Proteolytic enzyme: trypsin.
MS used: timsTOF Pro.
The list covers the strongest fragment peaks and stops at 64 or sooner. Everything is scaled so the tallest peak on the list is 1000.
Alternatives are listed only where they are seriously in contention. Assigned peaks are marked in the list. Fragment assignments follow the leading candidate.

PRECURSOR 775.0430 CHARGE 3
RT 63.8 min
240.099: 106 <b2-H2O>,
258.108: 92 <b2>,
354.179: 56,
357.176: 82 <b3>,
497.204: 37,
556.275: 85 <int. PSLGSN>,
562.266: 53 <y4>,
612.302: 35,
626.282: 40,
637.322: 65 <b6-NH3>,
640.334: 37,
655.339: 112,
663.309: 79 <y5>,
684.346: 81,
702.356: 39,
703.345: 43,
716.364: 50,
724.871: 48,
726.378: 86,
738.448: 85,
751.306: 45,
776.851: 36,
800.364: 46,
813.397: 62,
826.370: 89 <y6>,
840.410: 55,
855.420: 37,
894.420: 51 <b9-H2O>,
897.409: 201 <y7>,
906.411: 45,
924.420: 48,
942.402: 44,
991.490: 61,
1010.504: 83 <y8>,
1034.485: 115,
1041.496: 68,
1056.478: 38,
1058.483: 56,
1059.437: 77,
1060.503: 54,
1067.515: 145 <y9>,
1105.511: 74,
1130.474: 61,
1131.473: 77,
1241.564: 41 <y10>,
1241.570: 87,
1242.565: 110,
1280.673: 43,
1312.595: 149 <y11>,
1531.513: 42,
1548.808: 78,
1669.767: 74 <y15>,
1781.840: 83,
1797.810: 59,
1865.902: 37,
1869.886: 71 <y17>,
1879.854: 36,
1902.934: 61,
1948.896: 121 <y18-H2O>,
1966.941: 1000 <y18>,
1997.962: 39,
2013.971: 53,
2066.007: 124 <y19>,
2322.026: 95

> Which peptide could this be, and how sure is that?
EQVPSLGSNVAC(pam)GLAYTDYHK
Estimated probability: 99%
Other contenders: none
Likely interfering peptide: ASSHSTDLMEAMAM(ox)GSVEASYK [z=3] - y8 840.410, y10 1058.483, b10 1059.437, b11 1130.474